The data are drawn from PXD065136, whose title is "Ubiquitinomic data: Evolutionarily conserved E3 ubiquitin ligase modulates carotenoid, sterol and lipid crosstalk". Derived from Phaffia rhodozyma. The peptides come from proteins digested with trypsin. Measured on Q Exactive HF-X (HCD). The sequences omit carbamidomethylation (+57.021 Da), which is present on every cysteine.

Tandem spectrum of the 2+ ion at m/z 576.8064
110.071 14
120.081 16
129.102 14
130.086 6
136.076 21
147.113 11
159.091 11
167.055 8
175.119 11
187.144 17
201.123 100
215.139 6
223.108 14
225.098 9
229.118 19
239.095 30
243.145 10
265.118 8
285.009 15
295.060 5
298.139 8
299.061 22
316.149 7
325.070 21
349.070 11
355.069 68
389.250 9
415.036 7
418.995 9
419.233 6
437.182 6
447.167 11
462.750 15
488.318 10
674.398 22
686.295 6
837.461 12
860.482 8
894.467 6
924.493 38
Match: DISYWVNKK (very strong, 99%)
Mods: none
Cleavages seen: 6 of 8
Protein: HAM1-like N-terminal domain-containing protein (A0A0F7SG25)
Location: 557-565
Taxon: Phaffia rhodozyma
Observed mass: 1151.598 Da
Peak labels:
* 201.123 = a2
* 924.493 = y7
* 674.398 = y5
* 136.076 = Y immonium
* 229.118 = b2
* 462.750 = y7²⁺
* 129.102 = y1-H2O
* 837.461 = y6
* 159.091 = W immonium
* 147.113 = y1
* 243.145 = internal NK
* 488.318 = y4
* 389.250 = y3
* 298.139 = b3-H2O
* 316.149 = b3
* 437.182 = internal SYW
* 419.233 = y6²⁺
* 130.086 = y1-NH3